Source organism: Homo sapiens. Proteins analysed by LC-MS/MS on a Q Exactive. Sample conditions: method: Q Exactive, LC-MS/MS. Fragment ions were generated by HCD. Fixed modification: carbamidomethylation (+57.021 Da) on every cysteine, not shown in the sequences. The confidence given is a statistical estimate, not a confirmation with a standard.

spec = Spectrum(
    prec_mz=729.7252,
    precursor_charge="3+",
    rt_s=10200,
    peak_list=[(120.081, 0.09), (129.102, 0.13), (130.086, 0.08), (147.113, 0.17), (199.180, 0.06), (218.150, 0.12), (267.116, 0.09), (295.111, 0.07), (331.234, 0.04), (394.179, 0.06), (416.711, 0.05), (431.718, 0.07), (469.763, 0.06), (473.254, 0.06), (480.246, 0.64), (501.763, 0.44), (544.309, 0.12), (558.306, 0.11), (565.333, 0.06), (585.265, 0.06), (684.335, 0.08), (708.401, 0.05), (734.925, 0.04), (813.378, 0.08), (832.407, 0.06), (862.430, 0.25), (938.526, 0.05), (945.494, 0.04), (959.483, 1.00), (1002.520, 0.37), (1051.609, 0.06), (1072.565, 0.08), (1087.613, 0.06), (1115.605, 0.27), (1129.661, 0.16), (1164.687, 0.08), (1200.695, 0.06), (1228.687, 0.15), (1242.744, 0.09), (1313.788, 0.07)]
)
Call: M(ox)FVNRPALGILPPENFVEK, probability 0.99
Modifications: oxidation on M1 | Molecular formula: C101H159N25O27S | Calculated monoisotopic mass: 2186.1558 Da | Precursor error: -0.9 ppm | Intensity explained: 83% | Cleavages seen: 9 of 18 | Protein: 4-aminobutyrate aminotransferase, mitochondrial (ABAT, P80404) | Residues: 124-142 | Taxon: Homo sapiens
Labelled peaks:
  120.081 Imm-F
  129.102 y1-H2O
  130.086 y1-NH3
  147.113 y1
  267.116 a2
  295.111 b2
  394.179 b3
  416.711 b7 2+
  431.718 y7 2+
  473.254 b8 2+
  480.246 y8 2+
  501.763 b9 2+
  558.306 b10 2+
  585.265 int(PPENF)
  684.335 int(PPENFV)
  832.407 b7
  862.430 y7
  938.526 y17-NH3 2+
  945.494 b8
  959.483 y8
  1002.520 b9
  1051.609 b10-CH4SO
  1072.565 y9
  1087.613 a10
  1115.605 b10
  1164.687 b11-CH4SO
  1200.695 a11
  1228.687 b11